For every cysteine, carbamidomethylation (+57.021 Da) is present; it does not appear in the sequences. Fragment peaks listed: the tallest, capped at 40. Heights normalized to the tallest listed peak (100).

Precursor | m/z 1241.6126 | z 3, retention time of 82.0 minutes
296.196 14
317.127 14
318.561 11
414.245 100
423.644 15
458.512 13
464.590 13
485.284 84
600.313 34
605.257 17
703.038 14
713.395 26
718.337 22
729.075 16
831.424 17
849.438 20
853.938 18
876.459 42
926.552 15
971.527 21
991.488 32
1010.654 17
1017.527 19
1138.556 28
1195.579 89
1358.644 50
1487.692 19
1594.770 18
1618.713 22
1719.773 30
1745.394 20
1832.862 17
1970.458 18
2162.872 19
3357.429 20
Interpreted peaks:
y4: 414.245
y5 +A: 485.284
y6 +D: 600.313
y7 +L: 713.395
y8 +Y: 876.459
y9 +D: 991.488
y10 +F: 1138.556
y11 +G: 1195.579
y12 +Y: 1358.644
y13 +E: 1487.692
y14 +M: 1618.713
y15 +T: 1719.773
y16 +L: 1832.862
b8: 849.438
b10 +PA: 1017.527
b3-H2O: 296.196
b8-H2O: 831.424
Suggested sequence: LLSVESGYPAFGVGSEILALTMEYGFDYLDAPAAR
Match confidence: probable
PTMs: none
Calculated monoisotopic mass: 3721.8226 Da
Error: -1.8 ppm
Matched intensity: 68%
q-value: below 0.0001
Neutral mass: 3721.816 Da
Order taken from the database: L1-Y8, P9-A10, F11-A19, P32-R35

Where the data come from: The sample analysed here came from Fusarium graminearum. Sample conditions: extract: stress granule-enriched fraction. For digestion, trypsin was used. The instrument used was Q Exactive.